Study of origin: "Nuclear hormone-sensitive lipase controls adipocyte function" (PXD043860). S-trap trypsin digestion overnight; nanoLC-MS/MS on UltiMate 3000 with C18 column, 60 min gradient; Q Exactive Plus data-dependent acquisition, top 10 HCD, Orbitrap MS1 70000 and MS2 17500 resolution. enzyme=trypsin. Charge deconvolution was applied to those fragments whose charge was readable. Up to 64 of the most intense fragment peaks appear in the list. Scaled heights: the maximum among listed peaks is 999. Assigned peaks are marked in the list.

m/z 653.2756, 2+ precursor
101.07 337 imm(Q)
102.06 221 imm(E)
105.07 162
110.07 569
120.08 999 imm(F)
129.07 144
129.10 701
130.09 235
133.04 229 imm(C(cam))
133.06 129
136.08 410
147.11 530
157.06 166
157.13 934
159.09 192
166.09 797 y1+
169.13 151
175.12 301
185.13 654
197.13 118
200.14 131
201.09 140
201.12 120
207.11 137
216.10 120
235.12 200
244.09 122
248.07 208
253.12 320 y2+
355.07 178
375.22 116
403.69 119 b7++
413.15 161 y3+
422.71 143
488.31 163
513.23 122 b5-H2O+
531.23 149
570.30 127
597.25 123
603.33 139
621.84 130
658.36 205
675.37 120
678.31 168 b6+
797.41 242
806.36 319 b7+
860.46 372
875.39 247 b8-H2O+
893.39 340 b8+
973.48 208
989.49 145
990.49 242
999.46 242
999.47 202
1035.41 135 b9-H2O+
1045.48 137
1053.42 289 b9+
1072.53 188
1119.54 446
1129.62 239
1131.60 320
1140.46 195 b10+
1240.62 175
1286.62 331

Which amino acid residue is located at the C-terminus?
Phenylalanine (F).

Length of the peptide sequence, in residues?
Residue count: 11.

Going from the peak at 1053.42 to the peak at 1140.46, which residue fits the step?
Gap: 87.04 | Match: serine (S) | Residue mass: 87.03

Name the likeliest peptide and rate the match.
KEEGSFQSC(cam)SF [firm]

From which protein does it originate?
Gremlin-1 (GREM1, O60565), residues 133 to 143.

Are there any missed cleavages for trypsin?
n = 1; after K1.